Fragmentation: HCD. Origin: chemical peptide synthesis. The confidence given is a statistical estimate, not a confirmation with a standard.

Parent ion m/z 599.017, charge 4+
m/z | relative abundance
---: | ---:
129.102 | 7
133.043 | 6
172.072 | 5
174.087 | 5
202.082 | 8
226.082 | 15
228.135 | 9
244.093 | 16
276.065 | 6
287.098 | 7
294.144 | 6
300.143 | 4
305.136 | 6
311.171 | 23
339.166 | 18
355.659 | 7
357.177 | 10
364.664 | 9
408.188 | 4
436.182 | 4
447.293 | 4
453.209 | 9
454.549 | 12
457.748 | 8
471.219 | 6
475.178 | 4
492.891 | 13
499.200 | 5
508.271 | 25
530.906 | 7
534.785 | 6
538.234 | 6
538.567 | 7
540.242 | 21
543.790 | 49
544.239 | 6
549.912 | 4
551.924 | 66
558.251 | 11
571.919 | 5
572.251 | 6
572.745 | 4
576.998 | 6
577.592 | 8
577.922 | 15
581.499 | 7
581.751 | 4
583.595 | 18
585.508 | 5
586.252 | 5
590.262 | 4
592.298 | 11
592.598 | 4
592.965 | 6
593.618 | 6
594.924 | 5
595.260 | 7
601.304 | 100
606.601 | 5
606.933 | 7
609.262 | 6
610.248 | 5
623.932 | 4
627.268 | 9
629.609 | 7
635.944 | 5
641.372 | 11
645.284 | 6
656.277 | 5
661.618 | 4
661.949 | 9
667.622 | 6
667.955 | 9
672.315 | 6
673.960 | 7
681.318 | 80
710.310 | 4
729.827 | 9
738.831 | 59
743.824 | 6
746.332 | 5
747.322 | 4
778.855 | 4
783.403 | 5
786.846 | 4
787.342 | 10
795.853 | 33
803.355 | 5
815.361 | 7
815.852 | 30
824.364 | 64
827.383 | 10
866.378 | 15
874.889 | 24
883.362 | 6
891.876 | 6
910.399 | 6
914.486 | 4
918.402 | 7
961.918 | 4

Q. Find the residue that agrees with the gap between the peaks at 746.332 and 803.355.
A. The spacing of 57.023 matches glycine (G), whose residue mass is 57.021.

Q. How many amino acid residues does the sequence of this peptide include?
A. A total of 22 residues.

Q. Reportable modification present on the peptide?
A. Yes, the peptide has carbamidomethylation on C11 and carbamidomethylation on C15.

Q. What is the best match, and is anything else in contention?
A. ENINSSTGNDC[+57.0215]DATC[+57.0215]IGHTKAK (99%)

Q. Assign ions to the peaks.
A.
  447.293 y(4)
  641.372 y(6)
  914.486 y(8)
  457.748 y(8)^2
  508.271 y(9)^2
  543.790 y(10)^2
  601.304 y(11)^2
  681.318 y(12)^2
  454.549 y(12)^3
  738.831 y(13)^2
  492.891 y(13)^3
  795.853 y(14)^2
  530.906 y(14)^3
  824.364 y(15)^2
  549.912 y(15)^3
  874.889 y(16)^2
  583.595 y(16)^3
  918.402 y(17)^2
  961.918 y(18)^2
  244.093 b(2)
  357.177 b(3)
  471.219 b(4)
  558.251 b(5)
  645.284 b(6)
  746.332 b(7)
  803.355 b(8)
  129.102 y(1)-H2O
  534.785 y(10)-H2O^2
  592.298 y(11)-H2O^2
  672.315 y(12)-H2O^2
  729.827 y(13)-H2O^2
  786.846 y(14)-H2O^2
  787.342 y(14)-NH3^2
  815.361 y(15)-H2O^2
  815.852 y(15)-NH3^2
  866.378 y(16)-NH3^2
  226.082 b(2)-H2O
  339.166 b(3)-H2O
  453.209 b(4)-H2O
  540.242 b(5)-H2O
  627.268 b(6)-H2O
  172.072 internal-GN
  174.087 internal-NS-CO
  202.082 internal-NS
  228.135 internal-NI
  276.065 internal-DC[+57.0215]
  287.098 internal-GND
  133.043 imm(C(cam))